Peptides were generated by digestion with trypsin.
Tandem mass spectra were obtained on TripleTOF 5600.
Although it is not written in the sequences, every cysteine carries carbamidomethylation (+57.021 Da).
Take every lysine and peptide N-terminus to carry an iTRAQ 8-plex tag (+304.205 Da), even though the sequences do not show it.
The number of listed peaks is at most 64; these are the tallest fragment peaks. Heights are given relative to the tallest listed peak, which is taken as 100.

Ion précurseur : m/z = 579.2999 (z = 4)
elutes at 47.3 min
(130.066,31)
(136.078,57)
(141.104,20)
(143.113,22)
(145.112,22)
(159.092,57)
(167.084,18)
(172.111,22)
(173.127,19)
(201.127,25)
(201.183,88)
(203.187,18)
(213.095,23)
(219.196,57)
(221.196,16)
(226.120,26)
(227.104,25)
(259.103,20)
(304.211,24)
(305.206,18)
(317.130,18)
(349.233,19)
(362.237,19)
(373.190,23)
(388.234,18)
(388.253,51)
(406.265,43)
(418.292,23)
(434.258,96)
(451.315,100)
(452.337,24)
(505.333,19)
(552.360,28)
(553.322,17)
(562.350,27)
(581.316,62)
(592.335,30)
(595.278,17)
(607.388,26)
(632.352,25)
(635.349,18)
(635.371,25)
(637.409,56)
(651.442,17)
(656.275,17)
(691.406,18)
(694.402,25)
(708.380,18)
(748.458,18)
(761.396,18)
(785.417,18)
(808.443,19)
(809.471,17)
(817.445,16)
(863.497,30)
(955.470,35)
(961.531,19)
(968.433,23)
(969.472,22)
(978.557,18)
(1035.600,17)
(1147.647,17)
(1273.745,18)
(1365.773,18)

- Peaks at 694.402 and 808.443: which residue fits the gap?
  Between the peaks lies a gap of 114.041, matching asparagine (N), for which the residue mass is 114.043.

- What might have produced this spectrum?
  EFINVAMNIDPEWK 99%

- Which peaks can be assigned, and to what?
  159.09 Imm-W, 406.27 a1, 434.26 b1, 451.32 y1, 553.32 a2, 581.32 b2, 637.41 y2, 694.40 b3, 808.44 b4, 863.50 y4, 961.53 b6-17, 978.56 b6

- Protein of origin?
  Asparagine synthetase [glutamine-hydrolyzing] (Ahy_A07g032414, A0A444YB10), residues 402 to 415 (not unique: other genes encoding it, 1).

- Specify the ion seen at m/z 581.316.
  For m/z 581.316, the assignment is b2: the first 2 residues (EF), charge 1+.

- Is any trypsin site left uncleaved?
  Missed cleavages: none.

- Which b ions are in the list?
  b1, b2, b3, b4 and b6.